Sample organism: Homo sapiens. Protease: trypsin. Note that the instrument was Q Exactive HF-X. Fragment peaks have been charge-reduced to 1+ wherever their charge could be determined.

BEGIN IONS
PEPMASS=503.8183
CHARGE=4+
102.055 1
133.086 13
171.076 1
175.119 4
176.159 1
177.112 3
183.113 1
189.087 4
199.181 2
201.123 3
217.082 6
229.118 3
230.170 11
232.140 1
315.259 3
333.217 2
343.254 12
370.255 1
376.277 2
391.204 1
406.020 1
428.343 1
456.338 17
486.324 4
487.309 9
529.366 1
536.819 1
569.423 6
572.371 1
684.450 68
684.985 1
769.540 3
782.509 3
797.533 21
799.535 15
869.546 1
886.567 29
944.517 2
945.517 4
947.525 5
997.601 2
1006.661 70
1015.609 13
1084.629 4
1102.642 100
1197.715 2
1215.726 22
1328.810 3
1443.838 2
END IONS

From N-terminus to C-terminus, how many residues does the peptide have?
14 residues.

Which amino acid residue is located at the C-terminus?
Arginine, i.e. R.

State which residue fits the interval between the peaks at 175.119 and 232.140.
Measured gap 57.021 versus residue mass 57.021: a match to glycine (G).

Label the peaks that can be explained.
y_8	1102.642
b_4	684.450
y_6	886.567
y_9	1215.726
b_5	797.533
b_2	456.338
y_5	799.535
y_7	1015.609
b_1	343.254
cleaved tag	230.170
b_3	569.423
int(SE)	217.082
y_8-H2O	1084.629
int(SE-CO)	189.087
y_1	175.119
a_1	315.259
y_5-NH3	782.509
int(IS)	201.123
int(LD)	229.118
a_5	769.540
y_10	1328.810
y_7-H2O	997.601
y_9-H2O	1197.715
y_11	1443.838
y_6-NH3	869.546
y_3-NH3	572.371
y_2	232.140
int(IS-H2O)	183.113
a_2	428.343
imm(E)	102.055

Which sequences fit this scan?
(tmt)-IILDLISESPIK(tmt)GR (0.99)

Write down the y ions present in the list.
y1, y2, y5, y6, y7, y8, y9, y10 and y11.